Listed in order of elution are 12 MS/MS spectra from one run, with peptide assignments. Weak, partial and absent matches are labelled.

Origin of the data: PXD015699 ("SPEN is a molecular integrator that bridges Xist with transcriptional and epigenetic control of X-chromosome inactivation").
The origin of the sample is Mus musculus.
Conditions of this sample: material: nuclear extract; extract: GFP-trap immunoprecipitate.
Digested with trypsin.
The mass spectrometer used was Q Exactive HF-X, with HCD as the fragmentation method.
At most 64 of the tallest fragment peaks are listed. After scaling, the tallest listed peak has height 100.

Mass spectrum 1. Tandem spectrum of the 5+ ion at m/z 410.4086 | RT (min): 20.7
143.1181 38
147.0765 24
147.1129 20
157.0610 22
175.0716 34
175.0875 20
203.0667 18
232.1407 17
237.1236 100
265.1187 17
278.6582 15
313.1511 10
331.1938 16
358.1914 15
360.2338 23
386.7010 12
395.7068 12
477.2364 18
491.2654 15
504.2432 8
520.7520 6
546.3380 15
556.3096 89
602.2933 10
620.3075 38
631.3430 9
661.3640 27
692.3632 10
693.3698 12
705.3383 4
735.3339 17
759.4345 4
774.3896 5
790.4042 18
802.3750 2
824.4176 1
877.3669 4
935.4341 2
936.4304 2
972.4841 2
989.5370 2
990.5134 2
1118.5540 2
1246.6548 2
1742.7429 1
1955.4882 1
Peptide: AVDNTYHKETEKENLQK as its M+1 isotope - 0.90
Annotated peaks: 147.1129 y1, 631.3430 y5, 759.4345 y6, 989.5370 y8, 1118.5540 y9, 1246.6548 y10, 692.3632 y11++, 824.4176 y13++, 972.4841 y8-NH3, 520.7520 b9-H2O++, 143.1181 a2

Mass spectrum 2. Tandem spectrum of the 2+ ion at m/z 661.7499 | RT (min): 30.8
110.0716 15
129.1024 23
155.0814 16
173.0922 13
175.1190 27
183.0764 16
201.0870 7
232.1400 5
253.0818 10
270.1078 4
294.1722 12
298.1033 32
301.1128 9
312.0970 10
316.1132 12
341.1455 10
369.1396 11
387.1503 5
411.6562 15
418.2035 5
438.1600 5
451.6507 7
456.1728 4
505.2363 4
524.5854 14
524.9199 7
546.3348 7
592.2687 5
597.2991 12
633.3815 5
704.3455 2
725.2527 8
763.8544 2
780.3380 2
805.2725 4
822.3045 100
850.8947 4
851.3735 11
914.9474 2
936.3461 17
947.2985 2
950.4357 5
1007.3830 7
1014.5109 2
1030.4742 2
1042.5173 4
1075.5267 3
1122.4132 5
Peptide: EADANPS[Dehydrated]CAGM[Oxidation]CR - 0.80; or something unlisted - 0.20
Annotated peaks: 175.1190 y1, 725.2527 y7, 822.3045 y8, 411.6562 y8++, 936.3461 y9, 1007.3830 y10, 1122.4132 y11, 201.0870 b2, 316.1132 b3, 387.1503 b4, 805.2725 y8-NH3, 183.0764 b2-H2O, 298.1033 b3-H2O, 369.1396 b4-H2O, 173.0922 a2, 301.1128 DAN internal

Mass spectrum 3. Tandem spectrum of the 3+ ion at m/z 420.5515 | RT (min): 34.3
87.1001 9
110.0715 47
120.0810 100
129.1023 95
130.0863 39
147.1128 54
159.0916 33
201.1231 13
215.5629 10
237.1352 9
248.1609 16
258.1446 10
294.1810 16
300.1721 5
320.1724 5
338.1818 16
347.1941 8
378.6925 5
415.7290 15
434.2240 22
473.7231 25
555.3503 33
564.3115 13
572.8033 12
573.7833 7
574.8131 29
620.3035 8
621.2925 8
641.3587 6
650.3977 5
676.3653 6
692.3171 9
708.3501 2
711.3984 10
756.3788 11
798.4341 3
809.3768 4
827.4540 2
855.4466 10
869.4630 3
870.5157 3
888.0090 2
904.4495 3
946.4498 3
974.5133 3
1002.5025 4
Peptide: ITVHSS[Phospho]PPLTK - 0.90; or ITVHS[Phospho]SPPLTK - 0.10
Annotated peaks, taking the likeliest candidate: 147.1128 y1, 248.1609 y2, 555.3503 y5, 809.3768 y7, 473.7231 y8++, 573.7833 y10++, 129.1023 y1-H2O, 130.0863 y1-NH3, 711.3984 y7-H3PO4, 320.1724 TVH-H2O internal, 338.1818 TVH internal, 110.0715 imm H

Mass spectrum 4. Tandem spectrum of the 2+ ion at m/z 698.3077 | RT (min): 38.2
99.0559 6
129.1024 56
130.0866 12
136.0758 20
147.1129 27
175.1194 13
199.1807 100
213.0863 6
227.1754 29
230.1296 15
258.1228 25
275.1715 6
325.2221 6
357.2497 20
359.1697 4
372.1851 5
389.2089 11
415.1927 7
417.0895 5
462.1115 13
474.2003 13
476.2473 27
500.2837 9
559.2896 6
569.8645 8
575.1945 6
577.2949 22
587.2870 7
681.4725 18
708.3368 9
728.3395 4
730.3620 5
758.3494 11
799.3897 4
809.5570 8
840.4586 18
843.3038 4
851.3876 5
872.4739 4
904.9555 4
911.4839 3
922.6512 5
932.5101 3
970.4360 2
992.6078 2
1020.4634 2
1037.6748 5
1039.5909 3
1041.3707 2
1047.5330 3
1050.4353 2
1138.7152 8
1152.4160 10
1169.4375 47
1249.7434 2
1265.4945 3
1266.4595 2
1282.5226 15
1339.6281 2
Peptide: ILCEQCM[Oxidation]T[Dehydrated]SNQK - 0.60; or ILCE[Dehydrated]QCM[Oxidation]TSNQK - 0.20; or something unlisted - 0.20
Annotated peaks, taking the likeliest candidate: 147.1129 y1, 275.1715 y2, 476.2473 y4, 559.2896 y5, 1169.4375 y10, 1282.5226 y11, 227.1754 b2, 587.2870 b5, 129.1024 y1-H2O, 130.0866 y1-NH3, 372.1851 y3-NH3, 1152.4160 y10-NH3, 1265.4945 y11-NH3, 199.1807 a2, 474.2003 LCEQ internal

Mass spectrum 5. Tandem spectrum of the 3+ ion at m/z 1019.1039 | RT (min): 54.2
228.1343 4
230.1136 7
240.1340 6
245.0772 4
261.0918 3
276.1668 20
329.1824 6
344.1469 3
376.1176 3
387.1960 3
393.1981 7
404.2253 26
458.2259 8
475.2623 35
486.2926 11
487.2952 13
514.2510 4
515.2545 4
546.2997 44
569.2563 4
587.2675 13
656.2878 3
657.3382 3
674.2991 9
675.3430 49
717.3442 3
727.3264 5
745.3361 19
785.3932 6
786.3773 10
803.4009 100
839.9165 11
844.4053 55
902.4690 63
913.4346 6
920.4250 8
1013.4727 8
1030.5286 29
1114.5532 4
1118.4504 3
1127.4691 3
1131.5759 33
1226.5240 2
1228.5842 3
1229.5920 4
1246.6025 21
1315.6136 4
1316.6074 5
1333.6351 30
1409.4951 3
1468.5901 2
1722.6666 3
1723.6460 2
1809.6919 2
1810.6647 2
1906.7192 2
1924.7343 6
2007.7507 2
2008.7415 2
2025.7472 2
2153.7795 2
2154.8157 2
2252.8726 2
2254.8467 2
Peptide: KEAEESAVCAVEDM[Oxidation]E[Dehydrated]CSDTQVQEAAQTR - 0.30; or KEAEESAVCAVE[Dehydrated]DM[Oxidation]ECSDTQVQEAAQTR - 0.30; or KEAEESAVCAVED[Dehydrated]M[Oxidation]ECSDTQVQEAAQTR - 0.25; or something unlisted - 0.15
Annotated peaks, taking the likeliest candidate: 276.1668 y2, 404.2253 y3, 475.2623 y4, 546.2997 y5, 675.3430 y6, 803.4009 y7, 902.4690 y8, 1030.5286 y9, 1131.5759 y10, 1246.6025 y11, 1333.6351 y12, 329.1824 b3, 458.2259 b4, 587.2675 b5, 674.2991 b6, 745.3361 b7, 844.4053 b8, 1722.6666 b16, 1809.6919 b17, 1924.7343 b18, 387.1960 y3-NH3, 657.3382 y6-H2O, 785.3932 y7-H2O, 786.3773 y7-NH3, 393.1981 y7-H2O++, 1114.5532 y10-NH3, 1228.5842 y11-H2O, 1315.6136 y12-H2O, 1316.6074 y12-NH3, 240.1340 b2-H2O, 569.2563 b5-H2O, 656.2878 b6-H2O, 727.3264 b7-H2O, 1906.7192 b18-H2O, 2007.7507 b19-H2O, 2008.7415 b19-NH3, 1118.4504 b21-NH3++, 717.3442 a7, 228.1343 QV internal, 230.1136 TQ internal, 245.0772 ED internal, 344.1469 VED internal, 1229.5920 y11-H2O 13C

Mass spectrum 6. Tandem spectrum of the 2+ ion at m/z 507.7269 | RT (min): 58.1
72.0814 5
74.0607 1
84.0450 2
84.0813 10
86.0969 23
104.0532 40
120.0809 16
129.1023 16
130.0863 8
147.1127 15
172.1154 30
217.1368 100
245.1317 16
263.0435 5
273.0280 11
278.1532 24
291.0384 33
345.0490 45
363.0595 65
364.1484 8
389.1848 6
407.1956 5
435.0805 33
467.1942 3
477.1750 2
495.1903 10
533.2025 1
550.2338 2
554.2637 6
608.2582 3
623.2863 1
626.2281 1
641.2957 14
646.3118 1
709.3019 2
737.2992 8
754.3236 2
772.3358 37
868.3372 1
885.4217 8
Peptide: no peptide assigned

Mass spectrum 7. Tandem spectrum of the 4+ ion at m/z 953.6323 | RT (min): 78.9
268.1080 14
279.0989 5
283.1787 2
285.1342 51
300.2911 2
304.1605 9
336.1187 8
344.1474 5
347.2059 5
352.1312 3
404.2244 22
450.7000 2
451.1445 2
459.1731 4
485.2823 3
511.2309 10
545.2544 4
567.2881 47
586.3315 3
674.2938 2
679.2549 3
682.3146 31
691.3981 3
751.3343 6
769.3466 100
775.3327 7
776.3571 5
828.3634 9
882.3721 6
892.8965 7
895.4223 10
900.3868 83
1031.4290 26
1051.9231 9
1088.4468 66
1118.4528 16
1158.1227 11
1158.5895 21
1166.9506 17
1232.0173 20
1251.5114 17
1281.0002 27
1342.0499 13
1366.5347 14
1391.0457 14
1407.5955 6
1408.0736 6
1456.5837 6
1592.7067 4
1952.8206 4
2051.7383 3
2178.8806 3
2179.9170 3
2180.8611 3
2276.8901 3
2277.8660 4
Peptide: FHPEPYGLEDDQRS[Phospho]MGYDDLDYGMMSDYGTAR - 0.80; or something unlisted - 0.20
Annotated peaks: 347.2059 y3, 404.2244 y4, 567.2881 y5, 682.3146 y6, 769.3466 y7, 900.3868 y8, 450.7000 y8++, 1031.4290 y9, 1088.4468 y10, 1251.5114 y11, 1366.5347 y12, 285.1342 b2, 511.2309 b4, 828.3634 b7, 1051.9231 b17++, 1166.9506 b19++, 1281.0002 b21++, 1391.0457 b23++, 751.3343 y7-H2O, 882.3721 y8-H2O, 892.8965 b15-H3PO4++, 1232.0173 b21-H3PO4++, 1342.0499 b23-H3PO4++, 279.0989 YD internal, 336.1187 GYD internal, 344.1474 DDL internal, 352.1312 MGY internal, 451.1445 GYDD internal, 459.1731 DDLD internal

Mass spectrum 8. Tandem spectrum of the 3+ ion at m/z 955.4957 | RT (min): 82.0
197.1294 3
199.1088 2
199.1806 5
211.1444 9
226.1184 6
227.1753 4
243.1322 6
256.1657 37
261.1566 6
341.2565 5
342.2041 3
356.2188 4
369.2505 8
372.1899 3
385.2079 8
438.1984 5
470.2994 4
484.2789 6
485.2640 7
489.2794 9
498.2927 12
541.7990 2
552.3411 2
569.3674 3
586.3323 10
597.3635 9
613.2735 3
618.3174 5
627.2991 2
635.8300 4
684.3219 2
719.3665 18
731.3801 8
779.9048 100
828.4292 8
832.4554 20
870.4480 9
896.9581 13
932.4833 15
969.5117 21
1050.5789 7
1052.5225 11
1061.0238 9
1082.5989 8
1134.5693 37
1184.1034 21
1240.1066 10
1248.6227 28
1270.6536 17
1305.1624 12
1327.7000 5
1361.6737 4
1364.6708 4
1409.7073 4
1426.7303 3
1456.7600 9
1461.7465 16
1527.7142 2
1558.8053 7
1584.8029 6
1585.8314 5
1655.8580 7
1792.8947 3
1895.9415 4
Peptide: AALLEVFQEAHAQSVGMLHLTESINR - 0.75; or something unlisted - 0.25
Annotated peaks: 489.2794 y4, 618.3174 y5, 719.3665 y6, 832.4554 y7, 969.5117 y8, 485.2640 y8++, 1082.5989 y9, 541.7990 y9++, 1270.6536 y11, 635.8300 y11++, 1456.7600 y13, 1584.8029 y14, 1655.8580 y15, 828.4292 y15++, 1792.8947 y16, 896.9581 y16++, 932.4833 y17++, 1061.0238 y19++, 1134.5693 y20++, 1184.1034 y21++, 1248.6227 y22++, 1305.1624 y23++, 870.4480 y23+++, 256.1657 b3, 369.2505 b4, 498.2927 b5, 597.3635 b6, 1895.9415 b18, 1052.5225 y19-NH3++, 1240.1066 y22-NH3++, 341.2565 a4, 470.2994 a5, 569.3674 a6, 199.1806 LL-CO internal, 227.1753 LL internal, 243.1322 LE internal, 342.2041 LEV internal, 356.2188 LLE internal, 372.1899 QSVG internal

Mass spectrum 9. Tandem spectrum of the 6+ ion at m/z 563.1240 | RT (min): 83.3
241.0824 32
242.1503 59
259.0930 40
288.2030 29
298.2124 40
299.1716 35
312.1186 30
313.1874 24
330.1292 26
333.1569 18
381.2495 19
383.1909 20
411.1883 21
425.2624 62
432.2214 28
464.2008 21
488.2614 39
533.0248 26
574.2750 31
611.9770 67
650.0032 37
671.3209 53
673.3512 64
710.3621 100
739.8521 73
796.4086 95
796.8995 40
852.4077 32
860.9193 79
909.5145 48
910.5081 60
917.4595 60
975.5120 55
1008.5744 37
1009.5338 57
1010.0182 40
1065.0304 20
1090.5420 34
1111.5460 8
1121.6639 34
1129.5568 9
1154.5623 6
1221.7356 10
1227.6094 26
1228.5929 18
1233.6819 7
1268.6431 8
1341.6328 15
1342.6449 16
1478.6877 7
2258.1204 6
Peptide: ALIQMGSVEEAVQALIELHNHDLGENHHLR - 0.90
Annotated peaks: 288.2030 y2, 425.2624 y3, 975.5120 y8, 488.2614 y8++, 1090.5420 y9, 1227.6094 y10, 1341.6328 y11, 671.3209 y11++, 1478.6877 y12, 739.8521 y12++, 796.4086 y13++, 860.9193 y14++, 574.2750 y14+++, 917.4595 y15++, 611.9770 y15+++, 1009.5338 y17++, 673.3512 y17+++, 298.2124 b3, 1129.5568 b11, 852.4077 y14-NH3++, 1065.0304 y18-NH3++, 1111.5460 b11-H2O, 241.0824 EE-H2O internal, 242.1503 IQ internal, 259.0930 EE internal, 299.1716 AVQ internal, 312.1186 EEA-H2O internal, 313.1874 QAL internal, 330.1292 EEA internal, 1342.6449 y11 13C

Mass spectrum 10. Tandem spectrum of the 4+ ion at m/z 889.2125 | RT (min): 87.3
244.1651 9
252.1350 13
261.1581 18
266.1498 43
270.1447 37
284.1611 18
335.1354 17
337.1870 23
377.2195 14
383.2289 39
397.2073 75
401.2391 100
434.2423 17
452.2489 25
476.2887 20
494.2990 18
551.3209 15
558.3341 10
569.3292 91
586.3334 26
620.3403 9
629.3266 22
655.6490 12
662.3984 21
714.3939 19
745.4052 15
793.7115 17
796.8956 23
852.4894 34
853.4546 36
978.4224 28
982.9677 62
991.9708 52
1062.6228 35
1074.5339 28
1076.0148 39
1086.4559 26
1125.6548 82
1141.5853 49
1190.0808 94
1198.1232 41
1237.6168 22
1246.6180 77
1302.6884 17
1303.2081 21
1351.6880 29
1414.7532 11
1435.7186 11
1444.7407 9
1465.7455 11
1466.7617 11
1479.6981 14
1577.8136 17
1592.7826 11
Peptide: LEQLDHRKPS[Phospho]PTQAAETPALDLPLPSVPAPATL - 0.55; or LEQLDHRKPSPTQAAET[Phospho]PALDLPLPSVPAPATL - 0.10; or something unlisted - 0.35
Annotated peaks, taking the likeliest candidate: 401.2391 y4, 569.3292 y6, 852.4894 y9, 1062.6228 y11, 991.9708 b17++, 1076.0148 b19++, 1190.0808 b21++, 793.7115 b21+++, 1246.6180 b22++, 1351.6880 b24++, 1141.5853 b32+++, 383.2289 y4-H2O, 551.3209 y6-H2O, 1592.7826 b13-H2O, 796.8956 b13-H2O++, 982.9677 b17-H2O++, 1237.6168 b22-H2O++, 1302.6884 b24-H3PO4++, 252.1350 TPA-H2O internal, 266.1498 PAP internal, 270.1447 TPA internal, 284.1611 PSV internal, 337.1870 PAPA internal, 397.2073 PALD internal, 452.2489 PSVPA internal, 494.2990 PLPSV internal

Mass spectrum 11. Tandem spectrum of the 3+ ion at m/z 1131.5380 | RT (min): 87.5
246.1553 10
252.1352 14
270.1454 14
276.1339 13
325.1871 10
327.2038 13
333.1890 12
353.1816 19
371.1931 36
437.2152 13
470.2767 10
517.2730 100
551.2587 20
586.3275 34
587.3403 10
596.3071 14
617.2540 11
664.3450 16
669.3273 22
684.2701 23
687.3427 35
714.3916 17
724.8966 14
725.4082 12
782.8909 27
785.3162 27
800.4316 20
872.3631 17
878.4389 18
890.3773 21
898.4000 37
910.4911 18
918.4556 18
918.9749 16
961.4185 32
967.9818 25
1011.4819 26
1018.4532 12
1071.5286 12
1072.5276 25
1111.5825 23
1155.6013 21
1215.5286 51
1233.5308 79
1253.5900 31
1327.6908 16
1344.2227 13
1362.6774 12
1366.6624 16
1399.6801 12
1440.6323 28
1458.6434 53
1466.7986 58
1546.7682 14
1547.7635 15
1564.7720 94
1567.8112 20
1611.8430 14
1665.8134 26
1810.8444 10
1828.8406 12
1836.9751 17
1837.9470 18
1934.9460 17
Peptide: FGAMGGGGPSAAGGGTPQPTATPTLNQLLTS[Phospho]PSSAR - 0.90
Annotated peaks: 246.1553 y2, 333.1890 y3, 517.2730 y5, 684.2701 y6, 785.3162 y7, 898.4000 y8, 1011.4819 y9, 1253.5900 y11, 1366.6624 y12, 1564.7720 y14, 782.8909 y14++, 1665.8134 y15, 1934.9460 y18, 967.9818 y18++, 276.1339 b3, 890.3773 b11, 961.4185 b12, 1018.4532 b13, 1233.5308 b16, 1458.6434 b18, 1828.8406 b22, 687.3427 y7-H3PO4, 800.4316 y8-H3PO4, 1155.6013 y11-H3PO4, 1466.7986 y14-H3PO4, 1546.7682 y14-H2O, 1547.7635 y14-NH3, 1836.9751 y18-H3PO4, 1071.5286 y20-H2O++, 1399.6801 y29-NH3++, 617.2540 b8-H2O, 872.3631 b11-H2O, 1215.5286 b16-H2O, 1440.6323 b18-H2O, 252.1352 PTA-H2O internal, 270.1454 PTA internal, 371.1931 PTAT internal, 596.3071 PQPTAT internal

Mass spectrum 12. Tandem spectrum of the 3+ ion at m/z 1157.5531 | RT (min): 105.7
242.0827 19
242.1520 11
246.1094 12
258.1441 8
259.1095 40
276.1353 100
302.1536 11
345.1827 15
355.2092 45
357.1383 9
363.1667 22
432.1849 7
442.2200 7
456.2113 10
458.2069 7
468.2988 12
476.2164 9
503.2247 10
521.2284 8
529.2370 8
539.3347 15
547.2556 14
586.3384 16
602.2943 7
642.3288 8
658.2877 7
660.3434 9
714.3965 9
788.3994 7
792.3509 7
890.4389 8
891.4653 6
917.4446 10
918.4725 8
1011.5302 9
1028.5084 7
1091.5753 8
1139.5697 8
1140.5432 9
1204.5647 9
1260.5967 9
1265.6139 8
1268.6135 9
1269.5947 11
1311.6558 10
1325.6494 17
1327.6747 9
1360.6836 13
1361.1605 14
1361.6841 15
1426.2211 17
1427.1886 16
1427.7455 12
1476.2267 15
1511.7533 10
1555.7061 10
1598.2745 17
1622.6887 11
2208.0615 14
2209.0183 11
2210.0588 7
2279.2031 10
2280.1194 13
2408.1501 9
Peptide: no peptide assigned